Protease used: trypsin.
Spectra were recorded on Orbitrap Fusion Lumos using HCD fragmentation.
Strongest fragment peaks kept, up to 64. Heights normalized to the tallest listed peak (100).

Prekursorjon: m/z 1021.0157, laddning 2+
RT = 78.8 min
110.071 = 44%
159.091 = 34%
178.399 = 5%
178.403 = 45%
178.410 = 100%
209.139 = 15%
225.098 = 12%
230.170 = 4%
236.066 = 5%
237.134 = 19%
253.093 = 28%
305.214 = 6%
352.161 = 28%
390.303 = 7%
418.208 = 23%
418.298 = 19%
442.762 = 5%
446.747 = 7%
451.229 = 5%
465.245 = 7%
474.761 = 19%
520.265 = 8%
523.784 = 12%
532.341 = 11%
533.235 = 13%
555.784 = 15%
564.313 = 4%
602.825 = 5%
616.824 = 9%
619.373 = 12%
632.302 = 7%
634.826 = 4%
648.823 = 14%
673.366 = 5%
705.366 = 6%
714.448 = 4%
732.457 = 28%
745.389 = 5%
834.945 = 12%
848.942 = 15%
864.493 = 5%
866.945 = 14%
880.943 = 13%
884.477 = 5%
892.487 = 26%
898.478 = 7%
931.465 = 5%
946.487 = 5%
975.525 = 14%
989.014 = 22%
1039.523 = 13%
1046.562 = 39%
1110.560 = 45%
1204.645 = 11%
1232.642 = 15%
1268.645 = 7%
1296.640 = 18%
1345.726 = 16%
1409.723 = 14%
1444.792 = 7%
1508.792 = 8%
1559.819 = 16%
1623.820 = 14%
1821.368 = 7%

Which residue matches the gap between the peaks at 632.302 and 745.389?
The match is leucine or isoleucine (L/I): gap 113.087, residue mass 113.084.

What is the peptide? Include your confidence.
{"(tmtpro)-LNSLC(cam)M(ox)AWLVDHVY": "99%"}

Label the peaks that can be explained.
1110.560: b7; 110.071: immonium H; 1046.562: b7-CH4SO; 159.091: immonium W; 352.161: int VDH; 732.457: b4; 892.487: b5; 418.208: y3; 989.014: prec-CH4SO²⁺; 418.298: b1; 1296.640: b8; 1559.819: b11-CH4SO; 1345.726: b9-CH4SO; 1232.642: b8-CH4SO; 1409.723: b9; 975.525: b6-CH4SO; 1623.820: b11; 1039.523: b6; 880.943: b12²⁺; 533.235: y4; 619.373: b3; 532.341: b2; 1508.792: b10; 1444.792: b10-CH4SO; 465.245: int LVDH; 632.302: y5; 1268.645: a8; 390.303: a1; 305.214: tag ion; 931.465: y7; 451.229: int VDHV; 864.493: a5; 745.389: y6; 714.448: b4-H2O